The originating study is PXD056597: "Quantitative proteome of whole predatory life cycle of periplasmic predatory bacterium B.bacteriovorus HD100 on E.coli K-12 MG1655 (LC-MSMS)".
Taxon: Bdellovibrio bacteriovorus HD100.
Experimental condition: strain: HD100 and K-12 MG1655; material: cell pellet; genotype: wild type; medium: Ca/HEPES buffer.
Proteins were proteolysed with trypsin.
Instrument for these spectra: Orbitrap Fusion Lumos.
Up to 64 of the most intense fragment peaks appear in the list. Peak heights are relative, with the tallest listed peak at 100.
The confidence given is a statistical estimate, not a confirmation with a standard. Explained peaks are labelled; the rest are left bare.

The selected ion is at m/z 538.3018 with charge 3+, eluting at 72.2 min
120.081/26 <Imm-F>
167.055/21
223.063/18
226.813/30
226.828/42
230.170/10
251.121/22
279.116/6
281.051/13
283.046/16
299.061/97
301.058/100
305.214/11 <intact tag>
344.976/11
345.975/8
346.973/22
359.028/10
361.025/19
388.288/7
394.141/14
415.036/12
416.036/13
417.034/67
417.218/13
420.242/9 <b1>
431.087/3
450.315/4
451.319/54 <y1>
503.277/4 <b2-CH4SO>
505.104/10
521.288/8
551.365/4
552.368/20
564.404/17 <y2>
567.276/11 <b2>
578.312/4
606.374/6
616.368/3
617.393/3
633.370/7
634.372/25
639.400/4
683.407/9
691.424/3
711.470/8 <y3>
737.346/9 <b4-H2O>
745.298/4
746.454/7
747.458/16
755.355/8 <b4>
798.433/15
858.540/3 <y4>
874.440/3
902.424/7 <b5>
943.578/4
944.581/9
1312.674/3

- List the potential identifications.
  (tmtpro)-DM(ox)STFFIK(tmtpro) - very high

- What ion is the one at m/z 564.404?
  At m/z 564.404 the ion is y2, which denotes the last 2 residues (IK), charge 1+.

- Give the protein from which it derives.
  Signal peptidase I (lepB, Q6MPK1), residues 96 to 103.